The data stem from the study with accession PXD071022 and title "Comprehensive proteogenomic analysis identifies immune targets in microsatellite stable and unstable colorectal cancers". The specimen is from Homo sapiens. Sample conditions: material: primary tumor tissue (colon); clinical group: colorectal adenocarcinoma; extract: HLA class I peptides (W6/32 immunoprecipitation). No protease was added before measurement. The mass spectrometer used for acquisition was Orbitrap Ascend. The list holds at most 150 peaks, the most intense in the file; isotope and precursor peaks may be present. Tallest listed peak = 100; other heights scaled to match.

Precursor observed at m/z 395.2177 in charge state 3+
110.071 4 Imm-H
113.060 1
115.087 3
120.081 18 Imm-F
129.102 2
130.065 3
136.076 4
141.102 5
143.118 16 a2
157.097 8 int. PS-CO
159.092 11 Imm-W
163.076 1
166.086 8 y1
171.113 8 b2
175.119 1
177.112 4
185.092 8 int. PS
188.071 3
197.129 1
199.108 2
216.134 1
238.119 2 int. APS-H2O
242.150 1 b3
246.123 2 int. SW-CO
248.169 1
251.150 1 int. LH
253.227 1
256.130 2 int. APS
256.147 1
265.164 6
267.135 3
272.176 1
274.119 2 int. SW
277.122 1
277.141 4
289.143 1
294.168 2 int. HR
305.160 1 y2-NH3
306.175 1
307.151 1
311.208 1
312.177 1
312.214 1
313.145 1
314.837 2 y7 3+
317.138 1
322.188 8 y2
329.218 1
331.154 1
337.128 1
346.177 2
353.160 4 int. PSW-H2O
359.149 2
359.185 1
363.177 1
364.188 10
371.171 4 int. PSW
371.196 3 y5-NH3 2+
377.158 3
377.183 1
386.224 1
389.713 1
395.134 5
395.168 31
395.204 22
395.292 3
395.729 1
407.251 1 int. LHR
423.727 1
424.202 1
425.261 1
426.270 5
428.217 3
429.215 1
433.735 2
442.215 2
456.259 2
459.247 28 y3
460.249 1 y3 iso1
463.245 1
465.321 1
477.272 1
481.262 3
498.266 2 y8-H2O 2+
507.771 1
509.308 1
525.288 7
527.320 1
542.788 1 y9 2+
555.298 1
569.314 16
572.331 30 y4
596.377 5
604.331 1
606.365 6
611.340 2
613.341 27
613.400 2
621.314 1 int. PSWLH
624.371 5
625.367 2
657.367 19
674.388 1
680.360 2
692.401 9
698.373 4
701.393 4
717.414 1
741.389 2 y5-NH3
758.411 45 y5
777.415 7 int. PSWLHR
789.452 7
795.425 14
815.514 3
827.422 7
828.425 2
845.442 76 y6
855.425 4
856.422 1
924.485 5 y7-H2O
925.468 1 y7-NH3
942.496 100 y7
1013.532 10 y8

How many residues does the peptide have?
A total of 10 residues.

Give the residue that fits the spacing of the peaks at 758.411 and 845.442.
The difference is 87.031, which corresponds to serine (S), residue mass 87.032.

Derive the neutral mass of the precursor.
Applying (m/z − 1.00728) × 3 yields 1182.631 Da.

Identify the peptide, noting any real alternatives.
VAAPSWLHRF (prob. 99%)